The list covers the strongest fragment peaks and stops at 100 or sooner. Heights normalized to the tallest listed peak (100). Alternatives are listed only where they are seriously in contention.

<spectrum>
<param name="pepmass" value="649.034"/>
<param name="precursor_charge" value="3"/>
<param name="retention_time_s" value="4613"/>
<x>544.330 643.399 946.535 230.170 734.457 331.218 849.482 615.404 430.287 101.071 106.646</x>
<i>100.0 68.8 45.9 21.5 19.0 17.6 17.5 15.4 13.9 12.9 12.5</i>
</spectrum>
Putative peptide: (tmt)-TVNVLQDPDYALIVR (confident)
Modifications: a TMT 6/10/11-plex tag on the N-terminus; Formula: C85[13C]4H146N21[15N]O26; Monoisotopic mass: 1944.0883 Da; From protein: Cadherin-17 precursor (cdh17, A0AB13A8W0); Taxon: Danio rerio
Assigned peaks: imm(Q) (101.071); cleaved tag (230.170); b1 (331.218); b2 (430.287); b3 (544.330); a4 (615.404); b4 (643.399); y6 (734.457); y7 (849.482); y8 (946.535)

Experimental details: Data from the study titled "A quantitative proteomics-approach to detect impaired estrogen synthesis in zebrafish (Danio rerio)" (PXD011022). In terms of species, the sample is from Danio rerio. Conditions of this sample: material: liver; time: 21 days exposure. Proteins were digested with trypsin. Spectra from Q Exactive.